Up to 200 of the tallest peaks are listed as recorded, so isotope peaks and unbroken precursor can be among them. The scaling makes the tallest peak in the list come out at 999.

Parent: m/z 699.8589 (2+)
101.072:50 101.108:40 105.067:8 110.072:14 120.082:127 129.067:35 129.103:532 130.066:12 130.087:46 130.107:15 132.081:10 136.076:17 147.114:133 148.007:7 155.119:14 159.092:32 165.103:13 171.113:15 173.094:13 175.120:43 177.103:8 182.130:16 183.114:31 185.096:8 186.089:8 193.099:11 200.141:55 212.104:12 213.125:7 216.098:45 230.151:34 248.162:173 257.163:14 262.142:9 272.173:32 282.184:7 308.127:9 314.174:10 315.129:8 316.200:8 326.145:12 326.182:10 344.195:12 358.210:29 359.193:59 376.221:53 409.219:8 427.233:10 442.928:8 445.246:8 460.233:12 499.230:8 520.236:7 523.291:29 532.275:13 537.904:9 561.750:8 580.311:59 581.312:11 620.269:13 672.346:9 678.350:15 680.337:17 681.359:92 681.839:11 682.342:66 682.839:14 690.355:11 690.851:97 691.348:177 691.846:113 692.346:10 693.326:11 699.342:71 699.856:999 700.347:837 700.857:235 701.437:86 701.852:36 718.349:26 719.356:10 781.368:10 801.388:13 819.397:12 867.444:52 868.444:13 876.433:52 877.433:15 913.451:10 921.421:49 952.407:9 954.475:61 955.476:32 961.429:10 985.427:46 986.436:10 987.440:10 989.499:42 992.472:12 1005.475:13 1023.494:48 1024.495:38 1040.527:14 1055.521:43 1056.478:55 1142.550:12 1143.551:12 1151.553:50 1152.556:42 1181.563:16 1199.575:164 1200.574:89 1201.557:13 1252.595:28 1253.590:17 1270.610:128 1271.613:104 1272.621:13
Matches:
- KAGSTSWTGFQTK (prob. 0.99)
Theoretical neutral mass: 1397.6939 Da
Intensity explained: 67%
Source protein: RNA-binding protein 28 (RBM28, Q9NW13)
Species: Homo sapiens
Observed mass: 1397.703 Da
Order not shown by the fragments: none
Ions assigned:
101.072	imm. Q
101.108	a1
120.082	imm. F
129.067	AG internal
129.103	y1-18
130.087	y1-17
130.107	y1-18 13C
147.114	y1
159.092	imm. W
182.130	b2-18
183.114	b2-17
200.141	b2
216.098	AGS internal
230.151	y2-18
248.162	y2
257.163	b3
316.200	a4
326.182	b4-18
344.195	b4
358.210	y3-18
359.193	y3-17
376.221	y3
427.233	b5-18
445.246	b5
523.291	y4
532.275	b6
580.311	y5
581.312	y5 13C
681.359	y6
690.355	a7
690.851	precursor-18^2
691.348	precursor-17^2
691.846	precursor-17^2 13C
692.346	precursor-17^2 13C2
699.856	precursor^2
718.349	b7
719.356	b7 13C
801.388	b8-18
819.397	b8
867.444	y7
868.444	y7 13C
876.433	b9
877.433	b9 13C
954.475	y8
955.476	y8 13C
1005.475	b10-18
1023.494	b10
1024.495	b10 13C
1055.521	y9
1142.550	y10
1143.551	y10 13C
1151.553	b11
1152.556	b11 13C
1181.563	y11-18
1199.575	y11
1200.574	y11 13C
1252.595	b12
1253.590	b12 13C
1270.610	y12
1271.613	y12 13C
1272.621	y12 13C2

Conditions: The analysed material came from Homo sapiens. Conditions of this sample: material: cell line; strain: TYKNU. Protein digestion was performed with trypsin. Method used for fragmentation: HCD.